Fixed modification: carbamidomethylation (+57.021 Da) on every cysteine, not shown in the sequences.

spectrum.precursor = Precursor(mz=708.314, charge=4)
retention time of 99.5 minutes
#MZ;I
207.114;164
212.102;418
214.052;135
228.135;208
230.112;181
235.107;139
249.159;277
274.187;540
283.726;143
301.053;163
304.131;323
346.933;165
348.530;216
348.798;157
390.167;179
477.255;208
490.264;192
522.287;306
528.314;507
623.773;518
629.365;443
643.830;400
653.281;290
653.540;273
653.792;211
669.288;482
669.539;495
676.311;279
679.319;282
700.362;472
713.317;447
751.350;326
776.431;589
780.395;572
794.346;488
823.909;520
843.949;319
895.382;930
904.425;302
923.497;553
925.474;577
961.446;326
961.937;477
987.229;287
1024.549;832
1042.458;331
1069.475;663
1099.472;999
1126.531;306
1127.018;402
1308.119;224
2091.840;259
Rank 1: GVM[+15.9949]M[+15.9949]ELSEDCSCIQDRFHLSEVR 90%
PTMs: oxidation on M3 and oxidation on M4
Chemical formula: C114H184N34O42S4
Calculated monoisotopic mass: 2829.2190 Da
Share of listed intensity explained: 31%
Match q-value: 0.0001
Taxon: Mus musculus
Neutral mass: 2829.227 Da
Fragment ions:
y2 274.187
b3 304.131
y8(3+) 348.530
int(M[+15.9949]EL) 390.167
y4 490.264
y8(2+) 522.287
y10(2+) 643.830
y21(4+) 669.288
y21(4+) M+1 669.539
y11(2+) 700.362
y17(3+) 713.317
y12(2+) 780.395
y13(2+) 823.909
y15(2+) 961.446
y17(2+) 1069.475
Further peaks fit a co-eluting peptide: GTAYTFFTPGNLK, 2+, precursor 708.86. Ions: b3 230.112, y5 528.314, y6 629.365, y7 776.431, y8 923.497, y9 1024.549

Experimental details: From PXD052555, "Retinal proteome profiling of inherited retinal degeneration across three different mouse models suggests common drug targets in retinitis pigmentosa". Sample origin: Mus musculus. The sample: material: retina; genotype: Pde6b rd10 homozygous; health: retinitis pigmentosa model; time: postnatal day 38; setting: dark rearing to postnatal day 28, then cyclic light rearing for 9 days; sex: female. Proteolysis: trypsin. Instrument: Q Exactive (fragmentation by HCD).